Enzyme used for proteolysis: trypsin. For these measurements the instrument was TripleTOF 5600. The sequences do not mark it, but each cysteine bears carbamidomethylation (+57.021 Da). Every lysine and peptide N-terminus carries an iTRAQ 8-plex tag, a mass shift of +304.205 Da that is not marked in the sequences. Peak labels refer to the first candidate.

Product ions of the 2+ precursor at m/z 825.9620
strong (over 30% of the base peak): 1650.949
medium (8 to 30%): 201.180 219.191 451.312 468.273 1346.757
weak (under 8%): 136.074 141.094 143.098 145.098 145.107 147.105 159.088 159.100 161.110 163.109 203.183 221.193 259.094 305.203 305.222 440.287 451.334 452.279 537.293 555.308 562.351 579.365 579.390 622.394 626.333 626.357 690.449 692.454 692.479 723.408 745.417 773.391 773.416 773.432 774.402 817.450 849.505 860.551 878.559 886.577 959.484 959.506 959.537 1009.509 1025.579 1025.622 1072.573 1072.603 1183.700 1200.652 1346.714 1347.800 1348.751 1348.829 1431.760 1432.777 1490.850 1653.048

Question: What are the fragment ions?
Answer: parent (1650.949), b1 (468.273), y1 (451.312), b4 (773.416), b5 (959.484), y7 (1183.700), b6 (1072.573), b2 (555.308), b3 (626.357), y3 (692.454), immonium Y (136.074), y5 (1025.622), b7 (1200.652), a4 (745.417), b2-H2O (537.293), y2-NH3 (562.351), a1 (440.287), parent-NH3++ (817.450)

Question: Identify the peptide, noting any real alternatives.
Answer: YSAFWLQK (firm, 99%)

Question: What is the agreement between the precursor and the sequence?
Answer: The calculated value is m/z 825.9768, and the resulting error is -17.9 ppm.

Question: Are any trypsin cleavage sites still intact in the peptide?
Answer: No missed sites.